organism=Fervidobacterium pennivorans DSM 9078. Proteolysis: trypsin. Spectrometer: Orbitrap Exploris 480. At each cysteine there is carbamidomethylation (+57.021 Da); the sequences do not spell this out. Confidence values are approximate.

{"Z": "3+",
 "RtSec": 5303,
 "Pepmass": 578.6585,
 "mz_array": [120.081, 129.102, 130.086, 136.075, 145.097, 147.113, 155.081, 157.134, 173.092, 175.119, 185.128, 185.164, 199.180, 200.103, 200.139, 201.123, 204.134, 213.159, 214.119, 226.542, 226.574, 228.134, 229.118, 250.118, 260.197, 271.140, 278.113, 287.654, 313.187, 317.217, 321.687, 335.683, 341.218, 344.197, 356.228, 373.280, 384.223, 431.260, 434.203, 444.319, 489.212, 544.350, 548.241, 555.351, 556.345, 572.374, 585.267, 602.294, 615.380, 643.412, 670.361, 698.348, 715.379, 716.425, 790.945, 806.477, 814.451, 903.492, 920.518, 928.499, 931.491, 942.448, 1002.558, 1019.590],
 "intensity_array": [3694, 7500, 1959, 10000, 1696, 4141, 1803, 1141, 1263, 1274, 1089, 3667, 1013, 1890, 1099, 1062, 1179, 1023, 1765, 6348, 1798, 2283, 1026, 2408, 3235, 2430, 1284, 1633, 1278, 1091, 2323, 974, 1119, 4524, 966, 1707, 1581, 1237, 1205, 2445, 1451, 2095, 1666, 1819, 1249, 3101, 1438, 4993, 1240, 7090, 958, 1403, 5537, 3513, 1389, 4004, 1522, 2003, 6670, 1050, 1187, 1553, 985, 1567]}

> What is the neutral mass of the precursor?
M = (m/z − 1.00728) × 3 = 1732.954 Da.

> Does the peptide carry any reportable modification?
None to report.

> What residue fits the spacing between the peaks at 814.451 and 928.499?
The difference is 114.048, which corresponds to asparagine (N), residue mass 114.043.

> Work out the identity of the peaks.
147.113 y(1)+; 260.197 y(2)+; 373.280 y(3)+; 444.319 y(4)+; 572.374 y(5)+; 643.412 y(6)+; 806.477 y(7)+; 920.518 y(8)+; 1019.590 y(9)+; 489.212 b(4)+; 602.294 b(5)+; 715.379 b(6)+; 814.451 b(7)+; 928.499 b(8)+; 129.102 y(1)-H2O+; 130.086 y(1)-NH3+; 555.351 y(5)-NH3+; 903.492 y(8)-NH3+; 1002.558 y(9)-NH3+; 585.267 b(5)-NH3+; 698.348 b(6)-NH3+; 157.134 AI-CO internal; 185.128 AI internal; 185.164 LV-CO internal; 200.103 AQ internal; 200.139 NL-CO internal; 213.159 LV internal; 214.119 VN internal; 228.134 NL internal; 250.118 NY-CO internal; 271.140 AQA internal; 278.113 NY internal; 313.187 QAI internal; 341.218 NLL internal; 356.228 KNL internal; 384.223 AQAI internal; 434.203 YAQA internal; 136.075 imm. Y

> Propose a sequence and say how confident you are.
  MDKNLLVNYAQAILK (very high)